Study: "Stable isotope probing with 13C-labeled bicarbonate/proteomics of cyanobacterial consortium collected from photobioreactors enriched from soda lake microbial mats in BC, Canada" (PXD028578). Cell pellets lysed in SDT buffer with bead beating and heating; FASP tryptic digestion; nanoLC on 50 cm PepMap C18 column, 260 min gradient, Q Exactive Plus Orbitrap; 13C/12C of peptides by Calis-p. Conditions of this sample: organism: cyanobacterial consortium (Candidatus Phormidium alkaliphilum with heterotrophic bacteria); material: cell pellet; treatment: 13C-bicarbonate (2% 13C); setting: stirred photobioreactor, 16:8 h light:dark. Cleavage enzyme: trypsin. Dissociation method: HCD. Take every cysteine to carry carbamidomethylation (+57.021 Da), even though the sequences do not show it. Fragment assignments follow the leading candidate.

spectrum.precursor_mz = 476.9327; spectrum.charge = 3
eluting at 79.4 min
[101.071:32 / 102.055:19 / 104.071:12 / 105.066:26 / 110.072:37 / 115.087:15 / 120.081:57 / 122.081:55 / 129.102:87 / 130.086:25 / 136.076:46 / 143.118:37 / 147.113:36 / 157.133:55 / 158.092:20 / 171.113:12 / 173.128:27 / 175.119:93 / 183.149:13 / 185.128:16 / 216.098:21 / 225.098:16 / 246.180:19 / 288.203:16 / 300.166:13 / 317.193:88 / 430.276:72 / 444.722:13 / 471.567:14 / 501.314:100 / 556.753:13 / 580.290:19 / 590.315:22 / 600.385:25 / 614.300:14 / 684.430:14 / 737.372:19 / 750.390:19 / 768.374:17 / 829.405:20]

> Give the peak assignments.
y1 at 175.119, y3 at 317.193, y4 at 430.276, y5 at 501.314, y6 at 600.385, b2 at 216.098, b7 at 829.405, y1-NH3 at 158.092, y3-NH3 at 300.166, immonium Q at 101.071, immonium E at 102.055

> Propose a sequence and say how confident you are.
1. SQDKLEQVAIAAR (99%)

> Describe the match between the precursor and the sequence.
The error is +2.1 ppm relative to the theoretical m/z of 476.9317.